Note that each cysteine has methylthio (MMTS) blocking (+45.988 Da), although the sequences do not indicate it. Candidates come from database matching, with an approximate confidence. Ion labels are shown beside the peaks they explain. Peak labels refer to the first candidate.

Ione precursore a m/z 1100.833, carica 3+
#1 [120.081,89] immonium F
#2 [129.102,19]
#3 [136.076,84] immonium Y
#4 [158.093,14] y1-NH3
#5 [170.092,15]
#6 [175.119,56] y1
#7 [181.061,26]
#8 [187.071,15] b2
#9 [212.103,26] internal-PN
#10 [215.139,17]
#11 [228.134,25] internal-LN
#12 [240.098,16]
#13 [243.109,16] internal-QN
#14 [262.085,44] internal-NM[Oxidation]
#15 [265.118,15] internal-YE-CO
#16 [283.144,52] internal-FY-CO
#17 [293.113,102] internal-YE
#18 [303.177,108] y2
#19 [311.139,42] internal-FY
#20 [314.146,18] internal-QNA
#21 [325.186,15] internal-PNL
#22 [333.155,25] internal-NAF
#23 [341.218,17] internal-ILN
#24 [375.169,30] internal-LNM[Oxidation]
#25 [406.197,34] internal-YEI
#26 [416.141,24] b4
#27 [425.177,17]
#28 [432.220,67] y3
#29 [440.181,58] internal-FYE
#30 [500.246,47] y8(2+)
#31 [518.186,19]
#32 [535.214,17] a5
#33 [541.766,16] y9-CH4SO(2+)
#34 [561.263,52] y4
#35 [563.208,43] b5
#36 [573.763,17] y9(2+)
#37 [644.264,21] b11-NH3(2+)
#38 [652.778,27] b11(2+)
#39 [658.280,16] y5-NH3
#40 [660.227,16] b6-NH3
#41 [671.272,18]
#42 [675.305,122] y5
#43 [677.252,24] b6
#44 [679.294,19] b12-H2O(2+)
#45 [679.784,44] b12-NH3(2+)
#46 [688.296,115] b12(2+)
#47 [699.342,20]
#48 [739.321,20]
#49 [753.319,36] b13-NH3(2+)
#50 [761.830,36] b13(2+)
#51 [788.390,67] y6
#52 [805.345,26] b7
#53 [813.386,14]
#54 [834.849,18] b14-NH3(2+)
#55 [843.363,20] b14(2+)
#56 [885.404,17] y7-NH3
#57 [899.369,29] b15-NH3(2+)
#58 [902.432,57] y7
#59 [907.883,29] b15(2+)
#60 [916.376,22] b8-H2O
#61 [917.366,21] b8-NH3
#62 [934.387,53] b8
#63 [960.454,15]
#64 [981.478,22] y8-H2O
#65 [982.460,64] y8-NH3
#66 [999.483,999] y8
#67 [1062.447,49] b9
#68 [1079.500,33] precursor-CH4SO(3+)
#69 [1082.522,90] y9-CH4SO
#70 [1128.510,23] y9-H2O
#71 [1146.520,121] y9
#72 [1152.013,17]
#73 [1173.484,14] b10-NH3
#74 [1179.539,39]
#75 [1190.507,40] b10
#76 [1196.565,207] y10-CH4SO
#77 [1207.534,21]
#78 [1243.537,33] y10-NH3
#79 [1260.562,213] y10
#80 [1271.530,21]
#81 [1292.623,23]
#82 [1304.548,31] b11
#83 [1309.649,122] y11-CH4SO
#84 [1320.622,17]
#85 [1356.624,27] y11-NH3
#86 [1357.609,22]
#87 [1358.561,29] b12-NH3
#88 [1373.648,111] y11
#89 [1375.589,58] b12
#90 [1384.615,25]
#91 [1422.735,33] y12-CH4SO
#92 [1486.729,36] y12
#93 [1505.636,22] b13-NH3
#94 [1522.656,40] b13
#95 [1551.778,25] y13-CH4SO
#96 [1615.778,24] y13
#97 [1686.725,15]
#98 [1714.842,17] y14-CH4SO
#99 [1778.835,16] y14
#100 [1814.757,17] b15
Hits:
1) ADNN[Deamidated]FNKEQQNAFYEILNM[Oxidation]PNLNEEQR: 0.50
2) ADN[Deamidated]NFNKEQQNAFYEILNM[Oxidation]PNLNEEQR: 0.45
Source protein: Immunoglobulin G-binding protein A (spa, P38507) | Neutral mass: 3299.477 Da

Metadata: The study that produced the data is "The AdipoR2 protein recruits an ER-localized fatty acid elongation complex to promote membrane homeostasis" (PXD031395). Species listed for the study: Caenorhabditis elegans and Homo sapiens. Conditions of this sample: strain: HEK293; material: cells; extract: anti-HA immunoprecipitate; method: Q Exactive HF, HCD. Proteolytic enzyme: trypsin. Acquired with HCD fragmentation.